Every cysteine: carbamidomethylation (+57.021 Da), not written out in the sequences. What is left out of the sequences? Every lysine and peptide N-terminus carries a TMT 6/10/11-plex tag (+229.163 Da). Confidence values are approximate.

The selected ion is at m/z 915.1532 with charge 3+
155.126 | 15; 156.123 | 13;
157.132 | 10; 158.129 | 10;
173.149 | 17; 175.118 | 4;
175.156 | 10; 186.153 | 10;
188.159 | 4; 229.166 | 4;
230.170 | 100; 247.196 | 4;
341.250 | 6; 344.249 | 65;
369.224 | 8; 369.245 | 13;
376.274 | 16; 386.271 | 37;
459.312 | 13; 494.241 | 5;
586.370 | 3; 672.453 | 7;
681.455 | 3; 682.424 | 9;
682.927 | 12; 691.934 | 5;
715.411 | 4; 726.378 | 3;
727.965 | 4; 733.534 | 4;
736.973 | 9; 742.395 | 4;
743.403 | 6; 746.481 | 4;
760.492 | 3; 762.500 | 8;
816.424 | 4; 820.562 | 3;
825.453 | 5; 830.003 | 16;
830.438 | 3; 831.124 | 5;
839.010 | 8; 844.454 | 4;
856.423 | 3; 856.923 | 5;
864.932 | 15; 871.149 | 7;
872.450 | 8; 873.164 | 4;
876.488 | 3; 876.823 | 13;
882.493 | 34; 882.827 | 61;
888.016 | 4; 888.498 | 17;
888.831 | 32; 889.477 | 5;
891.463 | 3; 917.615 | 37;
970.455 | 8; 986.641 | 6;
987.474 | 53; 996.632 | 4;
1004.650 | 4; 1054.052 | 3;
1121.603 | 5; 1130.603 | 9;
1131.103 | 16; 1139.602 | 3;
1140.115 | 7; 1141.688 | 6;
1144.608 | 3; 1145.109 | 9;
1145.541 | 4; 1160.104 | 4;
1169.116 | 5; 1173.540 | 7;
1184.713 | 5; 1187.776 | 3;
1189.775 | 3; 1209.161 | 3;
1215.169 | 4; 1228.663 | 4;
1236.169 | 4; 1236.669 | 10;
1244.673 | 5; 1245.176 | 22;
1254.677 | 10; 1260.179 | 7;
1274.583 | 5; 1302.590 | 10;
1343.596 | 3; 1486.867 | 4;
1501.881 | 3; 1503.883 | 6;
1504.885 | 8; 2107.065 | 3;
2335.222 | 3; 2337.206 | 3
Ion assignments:
| m/z | ion |
|---|---|
| 376.274 | y1+ |
| 733.534 | y2+ |
| 820.562 | y3+ |
| 917.615 | y4+ |
| 459.312 | y4++ |
| 386.271 | b1+ |
| 743.403 | b4+ |
| 872.450 | b5+ |
| 987.474 | b6+ |
| 494.241 | b6++ |
| 1173.540 | b8+ |
| 1302.590 | b9+ |
| 986.641 | y5-H3PO4+ |
| 672.453 | y6-H3PO4++ |
| 736.973 | y7-H3PO4++ |
| 830.003 | y9-H3PO4++ |
| 1130.603 | y14-H3PO4++ |
| 726.378 | b4-NH3+ |
| 970.455 | b6-NH3+ |
| 864.932 | b11-H3PO4++ |
| 586.370 | a3+ |
| 715.411 | a4+ |
| 844.454 | a5+ |
| 1145.541 | a8+ |
| 1274.583 | a9+ |
| 882.493 | p-H3PO4+++ |
| 230.170 | whole tag |
| 882.827 | p-H3PO4+++ isotope |
| 1131.103 | y14-H3PO4++ isotope |
Candidate sequences:
#1 RPMEEDGEEKS(ph)PSKK	very high
Mods: phosphorylation on S11 | Formula: C103[13C]16H200N25[15N]4O39PS | Explained intensity: 49% | Backbone bonds with an ion: 10 of 14 | Protein match: Interleukin enhancer-binding factor 3 (ILF3, Q12906) | Neutral mass: 2742.438 Da | Order not shown by the fragments: P2-E4, G7-E8, K10-S11

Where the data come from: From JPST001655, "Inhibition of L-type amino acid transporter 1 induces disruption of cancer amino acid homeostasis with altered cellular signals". organism=Homo sapiens. Proteolytic enzyme: trypsin. The mass spectrometer used for acquisition was Q Exactive.